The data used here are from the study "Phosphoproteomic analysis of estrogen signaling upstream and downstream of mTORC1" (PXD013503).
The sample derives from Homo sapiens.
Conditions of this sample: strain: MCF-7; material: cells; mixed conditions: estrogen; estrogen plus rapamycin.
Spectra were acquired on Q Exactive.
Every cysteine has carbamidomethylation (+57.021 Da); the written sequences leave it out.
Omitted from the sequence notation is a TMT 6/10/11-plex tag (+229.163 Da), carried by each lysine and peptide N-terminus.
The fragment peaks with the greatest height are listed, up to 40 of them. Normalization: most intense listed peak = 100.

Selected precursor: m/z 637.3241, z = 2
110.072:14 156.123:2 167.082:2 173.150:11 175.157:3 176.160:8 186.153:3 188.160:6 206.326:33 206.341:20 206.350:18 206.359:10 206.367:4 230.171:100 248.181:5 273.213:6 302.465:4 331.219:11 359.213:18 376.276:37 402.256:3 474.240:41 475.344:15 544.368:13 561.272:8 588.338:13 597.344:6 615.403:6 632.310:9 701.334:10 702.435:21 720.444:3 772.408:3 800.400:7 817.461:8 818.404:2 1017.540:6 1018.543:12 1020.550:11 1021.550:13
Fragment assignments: 376.276: y1, 475.344: y2, 359.213: b1, 474.240: b2, 561.272: b3, 632.310: b4, 544.368: y3-H3PO4, 615.403: y4-H3PO4, 702.435: y5-H3PO4, 817.461: y6-H3PO4, 701.334: b5-H3PO4, 331.219: a1, 588.338: parent-H3PO4++, 230.171: cleaved tag
Match: EDSAS(+79.97)VK [99%]
PTMs: phosphorylation on S5; Monoisotopic mass: 1272.6368 Da; Precursor mass error: -2.5 ppm; Organism: Homo sapiens; Residues the ladder does not order: none